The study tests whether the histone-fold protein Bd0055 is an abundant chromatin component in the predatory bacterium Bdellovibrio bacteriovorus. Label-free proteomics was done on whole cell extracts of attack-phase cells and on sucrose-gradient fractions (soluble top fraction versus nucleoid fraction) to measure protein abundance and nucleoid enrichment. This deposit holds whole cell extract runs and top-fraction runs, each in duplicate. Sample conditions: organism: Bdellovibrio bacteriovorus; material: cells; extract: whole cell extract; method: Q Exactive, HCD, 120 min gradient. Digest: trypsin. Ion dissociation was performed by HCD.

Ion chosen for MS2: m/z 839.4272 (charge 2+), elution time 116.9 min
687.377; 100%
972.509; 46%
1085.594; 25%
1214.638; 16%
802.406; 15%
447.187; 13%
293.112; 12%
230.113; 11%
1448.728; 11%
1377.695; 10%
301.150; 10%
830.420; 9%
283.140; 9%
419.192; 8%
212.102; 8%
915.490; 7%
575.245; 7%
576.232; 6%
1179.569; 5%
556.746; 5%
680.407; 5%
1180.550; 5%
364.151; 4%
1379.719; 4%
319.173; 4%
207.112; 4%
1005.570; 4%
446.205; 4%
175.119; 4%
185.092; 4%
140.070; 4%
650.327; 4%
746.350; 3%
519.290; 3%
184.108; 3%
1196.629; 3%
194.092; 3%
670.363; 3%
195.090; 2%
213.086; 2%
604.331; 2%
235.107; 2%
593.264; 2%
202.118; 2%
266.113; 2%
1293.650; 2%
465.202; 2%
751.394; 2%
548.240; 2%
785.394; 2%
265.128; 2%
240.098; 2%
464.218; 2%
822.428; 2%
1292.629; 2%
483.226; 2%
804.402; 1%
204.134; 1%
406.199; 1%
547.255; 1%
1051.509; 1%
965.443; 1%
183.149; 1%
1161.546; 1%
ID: QTAYELGLDPASLSGR, 0.99
Chemical formula: C72H116N20O26
Precursor mass error: +1.7 ppm
Protein: Lipoprotein (Bd0803, Q6MPP5)
Residues: 53-68
Organism: Bdellovibrio bacteriovorus
Observed mass: 1676.840 Da
Stretches of unproven order: Q1-T2, P10-A11, S12-L13, S14-G15
Fragment matches: 175.119 y1, 202.118 a2, 207.112 int(AY-28), 212.102 b2-18, 213.086 b2-17, 230.113 b2, 235.107 int(AY), 283.140 b3-18, 293.112 int(YE), 301.150 b3, 319.173 y3, 364.151 int(AYE), 406.199 int(YEL), 446.205 b4-18, 447.187 b4-17, 464.218 b4, 519.290 y5, 575.245 b5-18, 576.232 b5-17, 687.377 y7, 802.406 y8, 830.420 precursor-18^2+, 915.490 y9, 972.509 y10, 1085.594 y11, 1196.629 y12-18, 1214.638 y12, 1377.695 y13, 1448.728 y14